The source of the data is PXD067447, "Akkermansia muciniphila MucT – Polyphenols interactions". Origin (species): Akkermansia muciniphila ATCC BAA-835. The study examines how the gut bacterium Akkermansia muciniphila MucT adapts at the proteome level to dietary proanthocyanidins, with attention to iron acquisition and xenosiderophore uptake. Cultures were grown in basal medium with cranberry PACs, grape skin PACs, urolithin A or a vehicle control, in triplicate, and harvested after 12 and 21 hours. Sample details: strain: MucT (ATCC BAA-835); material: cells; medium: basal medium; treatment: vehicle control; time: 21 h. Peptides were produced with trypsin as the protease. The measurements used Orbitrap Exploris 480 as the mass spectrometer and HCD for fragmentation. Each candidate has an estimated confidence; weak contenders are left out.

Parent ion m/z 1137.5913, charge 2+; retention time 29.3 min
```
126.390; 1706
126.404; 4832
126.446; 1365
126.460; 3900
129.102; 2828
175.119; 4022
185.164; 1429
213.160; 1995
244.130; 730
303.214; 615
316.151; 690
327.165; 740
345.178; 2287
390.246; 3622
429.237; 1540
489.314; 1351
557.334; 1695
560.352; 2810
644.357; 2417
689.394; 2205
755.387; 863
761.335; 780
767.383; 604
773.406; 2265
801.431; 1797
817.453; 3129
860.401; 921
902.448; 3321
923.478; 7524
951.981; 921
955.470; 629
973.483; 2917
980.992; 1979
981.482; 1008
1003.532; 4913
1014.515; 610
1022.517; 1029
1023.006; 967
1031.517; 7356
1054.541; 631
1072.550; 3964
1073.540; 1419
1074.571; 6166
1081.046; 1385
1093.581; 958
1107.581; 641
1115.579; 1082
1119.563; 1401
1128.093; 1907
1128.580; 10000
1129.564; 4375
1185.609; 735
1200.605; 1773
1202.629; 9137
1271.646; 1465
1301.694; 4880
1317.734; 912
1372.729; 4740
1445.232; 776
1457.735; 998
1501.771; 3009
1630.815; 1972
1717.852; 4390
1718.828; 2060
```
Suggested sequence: IVTDKSEEAVQAWQEAVSKR
Estimated confidence: near certain
Also possible: none
Mods: none | Elemental formula: C98H160N28O34 | Calculated mass: 2273.1652 Da | Bond coverage: 19 of 19 | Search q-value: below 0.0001 | Measured neutral mass: 2273.168 Da | Order not fixed by the main ion series: none
Ion assignments: y1 at 175.12, y2 at 303.21, y3 at 390.25, y4 at 489.31, y5 at 560.35, y6 at 689.39, y7 at 817.45, y8 at 1003.53, y9 at 1074.57, y10 at 1202.63, y11 at 1301.69, y12 at 1372.73, y13 at 1501.77, y14 at 1630.82, y15 at 1717.85, y16^2+ at 923.48, y17^2+ at 980.99, y18^2+ at 1031.52, y19^2+ at 1081.05, b2 at 213.16, b4 at 429.24, b5 at 557.33, b6 at 644.36, b7 at 773.41, b8 at 902.45, b9 at 973.48, b10 at 1072.55, b11 at 1200.61, b12 at 1271.65, b13 at 1457.74, y10-NH3 at 1185.61, y18-H2O^2+ at 1022.52, y18-NH3^2+ at 1023.01, b7-H2O at 755.39, b9-H2O at 955.47, b10-H2O at 1054.54, a2 at 185.16, p-H2O^2+ at 1128.58, DK internal at 244.13, VTD internal at 316.15, TDK-H2O internal at 327.17, TDK internal at 345.18